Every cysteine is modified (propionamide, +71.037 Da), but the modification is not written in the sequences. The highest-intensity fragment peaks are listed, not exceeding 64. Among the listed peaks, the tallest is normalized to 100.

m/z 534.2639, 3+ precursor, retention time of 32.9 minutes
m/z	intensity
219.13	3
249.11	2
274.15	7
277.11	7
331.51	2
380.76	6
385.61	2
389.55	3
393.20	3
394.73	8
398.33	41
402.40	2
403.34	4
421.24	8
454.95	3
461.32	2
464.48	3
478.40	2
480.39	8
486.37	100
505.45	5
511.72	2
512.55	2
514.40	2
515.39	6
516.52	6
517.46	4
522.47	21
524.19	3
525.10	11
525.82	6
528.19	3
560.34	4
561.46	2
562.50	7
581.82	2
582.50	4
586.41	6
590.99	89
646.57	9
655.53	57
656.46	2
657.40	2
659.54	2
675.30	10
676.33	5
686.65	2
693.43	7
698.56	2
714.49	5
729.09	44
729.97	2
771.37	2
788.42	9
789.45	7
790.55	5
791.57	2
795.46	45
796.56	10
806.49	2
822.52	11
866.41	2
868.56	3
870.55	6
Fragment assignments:
795.46 → y7
398.33 → y7(2+)
454.95 → y8(2+)
505.45 → y9(2+)
562.50 → y10(2+)
590.99 → y11(2+)
655.53 → y12(2+)
729.09 → y13(2+)
486.37 → y13(3+)
421.24 → b4
693.43 → b7
806.49 → b8
646.57 → y12-H2O(2+)
274.15 → b3-H2O
675.30 → b7-H2O
788.42 → b8-H2O
676.33 → b7-H2O M+1
796.56 → y7 M+1
Candidates:
1. GSFEGNTIPAVPM(+15.99)HK (confidence 99%)
Intensity explained: 70%
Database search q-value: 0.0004
Measured neutral mass: 1599.770 Da

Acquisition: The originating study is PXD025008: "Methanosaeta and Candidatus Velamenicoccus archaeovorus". Recorded for this sample: run type: fraction series; organism: Methanosaeta and Candidatus Velamenicoccus archaeovorus (enrichment culture); material: cells; medium: methanogenic medium with limonene as carbon source; extract: 10 000 S pellet (10kS cells); fraction: gel slice 04. The proteins were cleaved with trypsin. These are CID spectra acquired on LTQ Orbitrap Velos. Fragment masses are of low resolution, good to about 0.5 m/z.